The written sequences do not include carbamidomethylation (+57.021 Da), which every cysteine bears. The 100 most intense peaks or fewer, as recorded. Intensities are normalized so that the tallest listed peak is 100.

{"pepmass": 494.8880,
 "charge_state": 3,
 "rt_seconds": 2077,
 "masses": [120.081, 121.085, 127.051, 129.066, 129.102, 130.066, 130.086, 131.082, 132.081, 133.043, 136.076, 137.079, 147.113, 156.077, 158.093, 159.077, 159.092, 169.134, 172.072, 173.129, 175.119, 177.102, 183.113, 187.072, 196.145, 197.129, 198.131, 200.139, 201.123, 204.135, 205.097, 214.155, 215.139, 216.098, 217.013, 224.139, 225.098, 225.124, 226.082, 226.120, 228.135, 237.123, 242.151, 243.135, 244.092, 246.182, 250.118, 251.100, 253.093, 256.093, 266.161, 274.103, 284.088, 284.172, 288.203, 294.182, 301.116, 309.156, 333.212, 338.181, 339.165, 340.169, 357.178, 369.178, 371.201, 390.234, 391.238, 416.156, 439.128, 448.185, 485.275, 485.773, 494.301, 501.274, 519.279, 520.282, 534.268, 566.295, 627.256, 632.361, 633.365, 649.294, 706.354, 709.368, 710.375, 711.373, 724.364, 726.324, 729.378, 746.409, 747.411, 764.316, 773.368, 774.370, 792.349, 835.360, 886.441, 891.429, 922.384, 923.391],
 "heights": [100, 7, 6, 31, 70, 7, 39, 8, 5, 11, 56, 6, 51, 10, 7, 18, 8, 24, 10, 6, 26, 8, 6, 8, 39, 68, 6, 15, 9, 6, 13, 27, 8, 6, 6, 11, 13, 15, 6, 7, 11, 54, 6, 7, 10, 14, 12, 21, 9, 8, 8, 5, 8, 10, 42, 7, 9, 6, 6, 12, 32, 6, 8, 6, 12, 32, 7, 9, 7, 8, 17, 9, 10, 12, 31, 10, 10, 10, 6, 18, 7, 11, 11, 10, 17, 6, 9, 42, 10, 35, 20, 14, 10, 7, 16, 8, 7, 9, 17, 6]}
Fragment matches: {"120.08": "F immonium", "121.09": "F immonium isotope", "129.10": "y1-H2O", "130.09": "y1-NH3", "136.08": "Y immonium", "137.08": "Y immonium isotope", "147.11": "y1", "177.10": "a2", "205.10": "b2", "256.09": "int. SAD-H2O", "266.16": "y2-H2O", "274.10": "int. SAD", "284.17": "y2", "301.12": "int. GNE", "339.17": "int. NEL-H2O", "340.17": "int. NEL-H2O isotope", "357.18": "int. NEL", "371.20": "y3", "448.19": "b4", "534.27": "y4", "649.29": "y5", "764.32": "y6", "835.36": "y7", "922.38": "y8", "923.39": "y8 isotope"}
Likeliest peptide: FGNELSADDYSHK (prob. 0.99)
Modifications: none
Calculated mass: 1481.6423 Da
Explained intensity: 33%
Bond coverage: 10 of 12
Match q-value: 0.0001
From protein: 1-phosphatidylinositol 4,5-bisphosphate phosphodiesterase (Plcb4, Q91UZ1)
Precursor neutral mass: 1481.642 Da
Stretches of unproven order: F1-G2, N3-E4
Probably co-isolated: QINLEGSVK (2+, m/z 494.28): b2 242.15, y2 246.18, y3 333.21, y4 390.23, y5 519.28, y6 632.36, y7 746.41

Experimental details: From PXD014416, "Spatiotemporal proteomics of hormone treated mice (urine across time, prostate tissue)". Derived from Mus musculus. Sample details: material: prostate; treatment: untreated; time: 8 weeks. Proteins were digested with trypsin. Spectra were acquired by HCD fragmentation; the instrument was Q Exactive.